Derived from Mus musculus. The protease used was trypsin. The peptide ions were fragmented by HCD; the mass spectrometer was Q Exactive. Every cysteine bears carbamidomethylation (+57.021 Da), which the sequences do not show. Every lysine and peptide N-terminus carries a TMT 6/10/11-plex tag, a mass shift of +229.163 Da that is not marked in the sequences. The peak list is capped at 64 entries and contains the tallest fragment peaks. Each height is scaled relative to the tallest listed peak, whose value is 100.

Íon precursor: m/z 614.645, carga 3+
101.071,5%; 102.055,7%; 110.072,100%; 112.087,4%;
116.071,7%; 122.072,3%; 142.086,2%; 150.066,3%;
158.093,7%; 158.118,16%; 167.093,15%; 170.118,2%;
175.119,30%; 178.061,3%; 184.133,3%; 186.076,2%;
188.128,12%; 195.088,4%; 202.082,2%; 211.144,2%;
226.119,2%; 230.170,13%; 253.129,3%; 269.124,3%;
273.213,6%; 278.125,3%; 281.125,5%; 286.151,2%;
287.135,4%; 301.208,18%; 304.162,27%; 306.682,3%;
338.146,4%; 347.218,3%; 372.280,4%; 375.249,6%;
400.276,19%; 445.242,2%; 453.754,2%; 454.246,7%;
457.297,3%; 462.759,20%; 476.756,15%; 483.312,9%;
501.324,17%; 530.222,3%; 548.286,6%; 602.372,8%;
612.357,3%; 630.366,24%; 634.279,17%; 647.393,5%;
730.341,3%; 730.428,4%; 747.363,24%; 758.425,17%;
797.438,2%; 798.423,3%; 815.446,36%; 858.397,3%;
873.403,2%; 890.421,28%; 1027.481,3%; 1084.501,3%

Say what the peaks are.
101.071 = Q immonium | 102.055 = E immonium | 110.072 = H immonium | 112.087 = R-NH3 immonium | 158.093 = y1-NH3 | 167.093 = int. GH-CO | 175.119 = y1 | 195.088 = int. GH | 202.082 = int. SN | 230.170 = cleaved tag | 253.129 = int. HE(me)-CO | 273.213 = a1 | 281.125 = int. HE(me) | 286.151 = y2-H2O | 287.135 = y2-NH3 | 301.208 = b1 | 304.162 = y2 | 338.146 = int. GHE(me) | 372.280 = a2 | 400.276 = b2 | 476.756 = b7++ | 483.312 = b3-H2O | 501.324 = b3 | 530.222 = y4-NH3 | 548.286 = b8++ | 602.372 = a4 | 612.357 = b4-H2O | 630.366 = b4 | 634.279 = y5 | 730.341 = y6-NH3 | 730.428 = a5 | 747.363 = y6 | 758.425 = b5 | 797.438 = b6-H2O | 798.423 = b6-NH3 | 815.446 = b6 | 873.403 = y7-NH3 | 890.421 = y7 | 1027.481 = y8 | 1084.501 = y9

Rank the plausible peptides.
- AVTEQGHE(me)LSNEER (0.90)

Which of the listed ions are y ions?
y1, y2, y5, y6, y7, y8 and y9.

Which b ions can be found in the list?
b1, b2, b3, b4, b5, b6, b7 and b8.